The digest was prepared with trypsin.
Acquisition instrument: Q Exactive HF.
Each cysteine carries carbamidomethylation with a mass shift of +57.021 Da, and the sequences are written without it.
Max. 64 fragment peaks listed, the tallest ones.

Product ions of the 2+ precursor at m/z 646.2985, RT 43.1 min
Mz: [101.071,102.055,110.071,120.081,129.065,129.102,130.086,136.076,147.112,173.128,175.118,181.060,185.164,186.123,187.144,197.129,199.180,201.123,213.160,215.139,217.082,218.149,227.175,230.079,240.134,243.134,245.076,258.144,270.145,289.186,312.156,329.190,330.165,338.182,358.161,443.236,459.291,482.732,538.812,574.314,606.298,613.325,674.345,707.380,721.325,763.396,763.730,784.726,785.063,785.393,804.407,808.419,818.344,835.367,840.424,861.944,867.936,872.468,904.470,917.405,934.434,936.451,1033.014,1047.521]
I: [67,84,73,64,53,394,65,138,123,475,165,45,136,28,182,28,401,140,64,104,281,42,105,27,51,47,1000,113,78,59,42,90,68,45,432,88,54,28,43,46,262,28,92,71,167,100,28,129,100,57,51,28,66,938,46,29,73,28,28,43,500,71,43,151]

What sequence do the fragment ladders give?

The neutral mass of the precursor (m/z 646.2985, 2+) is 1290.582 Da.

y-ion series, C-terminus onward, starting at 19.018 (water plus a proton):
y1 175.118: +156.100 = R
y3 329.190: +154.072 = a gap (could be G + P, in either order)
y4 443.236: +114.046 = N
y5 606.298: +163.062 = Y
y6 721.325: +115.027 = D
y7 835.367: +114.042 = N
y8 934.434: +99.067 = V
y9 1047.521: +113.087 = L/I
The gap from the last y ion to the whole peptide (MH+) is 244.07, which corresponds to a gap (could be D + E, or M(+15.99) + P, in either order)

In the b series, reading runs from the N-terminus and begins at a proton (1.007):
b2 245.076: +244.069 = a gap (could be D + E, or M(+15.99) + P, in either order)
b3 358.161: +113.085 = L/I

So far the sequence reads [244.069]LVNDYN[154.072]R, with masses in place of the unread parts. L stands for leucine or isoleucine, which have the same mass.

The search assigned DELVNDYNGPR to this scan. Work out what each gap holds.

244.069 Da is DE, whose residues add up to 244.070.
154.072 Da is GP, whose residues add up to 154.074.
The whole peptide comes to 1290.584 Da, against 1290.582 measured.

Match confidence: 99%
Interpreted peaks:
* 102.06 = imm(E)
* 136.08 = imm(Y)
* 175.12 = y1
* 185.16 = int LV-CO
* 213.16 = int LV
* 215.14 = int EL-CO
* 217.08 = a2
* 230.08 = int ND
* 243.13 = int EL
* 245.08 = b2
* 329.19 = y3
* 330.17 = a3
* 358.16 = b3
* 443.24 = y4
* 606.30 = y5
* 721.33 = y6
* 818.34 = y7-NH3
* 835.37 = y7
* 917.41 = y8-NH3
* 934.43 = y8
* 1047.52 = y9